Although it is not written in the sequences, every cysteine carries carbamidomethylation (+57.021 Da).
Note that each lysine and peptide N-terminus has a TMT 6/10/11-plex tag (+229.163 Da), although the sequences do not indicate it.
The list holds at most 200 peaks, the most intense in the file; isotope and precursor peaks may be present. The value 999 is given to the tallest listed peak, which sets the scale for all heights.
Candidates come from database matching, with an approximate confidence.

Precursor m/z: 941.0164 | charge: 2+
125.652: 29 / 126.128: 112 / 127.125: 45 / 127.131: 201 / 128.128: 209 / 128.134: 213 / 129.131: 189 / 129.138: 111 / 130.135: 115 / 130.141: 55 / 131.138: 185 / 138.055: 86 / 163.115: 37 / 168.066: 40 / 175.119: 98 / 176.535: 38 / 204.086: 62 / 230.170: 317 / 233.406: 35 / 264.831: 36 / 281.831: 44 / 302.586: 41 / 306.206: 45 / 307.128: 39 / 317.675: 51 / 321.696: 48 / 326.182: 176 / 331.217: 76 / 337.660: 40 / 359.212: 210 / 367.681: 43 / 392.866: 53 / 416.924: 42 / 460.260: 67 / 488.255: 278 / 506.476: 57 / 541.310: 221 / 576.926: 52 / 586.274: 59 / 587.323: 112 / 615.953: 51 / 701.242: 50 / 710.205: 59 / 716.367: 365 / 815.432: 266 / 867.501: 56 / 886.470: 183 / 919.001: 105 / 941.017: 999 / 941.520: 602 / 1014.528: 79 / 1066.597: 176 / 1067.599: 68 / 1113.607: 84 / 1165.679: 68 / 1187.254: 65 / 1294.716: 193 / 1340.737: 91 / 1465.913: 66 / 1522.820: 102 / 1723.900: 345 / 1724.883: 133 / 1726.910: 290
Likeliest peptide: EEVEVAQVQVPTPAR - confident, 99%
Modified residues: only the fixed ones
Chemical formula: C79[13C]4H138N21[15N]O27
Theoretical neutral mass: 1880.0206 Da
Precursor error: -1.3 ppm
Bond coverage: 10 of 14
Protein: tRNA (guanine(27)-N(2))-dimethyltransferase (TRMT1L, Q7Z2T5)
Protein positions: 15-29
Species: Homo sapiens
Observed mass: 1880.018 Da
Order not shown by the fragments: Q9-V10, P11-A14
Ion assignments:
* 175.12 = y1
* 541.31 = y5
* 867.50 = y8
* 1066.60 = y10
* 1165.68 = y11
* 1294.72 = y12
* 1522.82 = y14
* 359.21 = b1
* 488.26 = b2
* 587.32 = b3
* 716.37 = b4
* 815.43 = b5
* 886.47 = b6
* 1014.53 = b7
* 1113.61 = b8
* 1340.74 = b10
* 326.18 = y3-NH3
* 331.22 = a1
* 460.26 = a2
* 941.02 = parent^2
* 230.17 = cleaved tag
* 126.13 = reporter ion
* 127.13 = reporter ion
* 127.13 = reporter ion
* 128.13 = reporter ion
* 128.13 = reporter ion
* 129.13 = reporter ion
* 129.14 = reporter ion
* 130.14 = reporter ion
* 130.14 = reporter ion
* 131.14 = reporter ion
* 941.52 = parent^2 iso1
* 1067.60 = y10 iso1

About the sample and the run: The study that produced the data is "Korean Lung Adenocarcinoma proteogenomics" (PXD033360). Sample origin: Homo sapiens. Recorded for this sample: material: lung tissue; clinical group: never-smoker lung adenocarcinoma without EGFR or ALK alteration; extract: tryptic peptides, high-pH reversed-phase fraction, global proteome; fraction: 13. Peptides were generated by digestion with trypsin. Measured on Q Exactive (HCD).